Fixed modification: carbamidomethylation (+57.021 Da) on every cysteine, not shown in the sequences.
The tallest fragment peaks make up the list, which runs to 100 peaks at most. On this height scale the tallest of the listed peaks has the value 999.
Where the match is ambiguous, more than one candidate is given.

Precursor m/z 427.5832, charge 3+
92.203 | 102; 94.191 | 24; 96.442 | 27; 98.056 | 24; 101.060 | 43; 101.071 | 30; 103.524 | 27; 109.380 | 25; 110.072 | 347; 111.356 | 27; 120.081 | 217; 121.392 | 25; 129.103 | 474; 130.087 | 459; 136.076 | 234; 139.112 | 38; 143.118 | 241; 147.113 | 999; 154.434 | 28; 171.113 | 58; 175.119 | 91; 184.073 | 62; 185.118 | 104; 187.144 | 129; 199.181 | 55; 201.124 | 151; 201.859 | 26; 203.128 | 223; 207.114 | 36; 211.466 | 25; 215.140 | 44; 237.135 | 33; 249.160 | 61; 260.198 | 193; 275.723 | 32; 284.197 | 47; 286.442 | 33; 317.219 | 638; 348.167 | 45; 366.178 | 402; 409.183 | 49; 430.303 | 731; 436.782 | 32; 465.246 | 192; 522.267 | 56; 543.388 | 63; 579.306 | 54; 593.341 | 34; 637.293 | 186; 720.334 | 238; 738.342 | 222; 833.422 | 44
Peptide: DIHVGDTIIGIK (99%)
PTMs: none; Theoretical neutral mass: 1279.7136 Da; Precursor error: +11.0 ppm; Matched intensity: 78%; Bonds covered: 9 of 11; Order taken from the database: D1-H3
Peak identities:
m/z 147.113: y1
m/z 260.198: y2
m/z 317.219: y3
m/z 430.303: y4
m/z 543.388: y5
m/z 366.178: b3
m/z 465.246: b4
m/z 522.267: b5
m/z 637.293: b6
m/z 738.342: b7
m/z 129.103: y1-H2O
m/z 130.087: y1-NH3
m/z 348.167: b3-H2O
m/z 720.334: b7-H2O
m/z 833.422: b8-H2O
m/z 201.124: a2
m/z 143.118: IG-CO internal
m/z 171.113: IG internal
m/z 187.144: TI-CO internal
m/z 215.140: TI internal
m/z 237.135: HV internal
m/z 284.197: IIG internal
m/z 409.183: HVGD internal
m/z 110.072: imm H

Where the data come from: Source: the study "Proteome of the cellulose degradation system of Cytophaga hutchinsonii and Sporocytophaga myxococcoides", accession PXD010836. The study's record names Cytophaga hutchinsonii and Sporocytophaga myxococcoides. Sample conditions: strain: DSM11118; extract: inner membrane fraction; medium: McBride minimal medium. Protease: trypsin. Instrument: Q Exactive; fragmentation: HCD.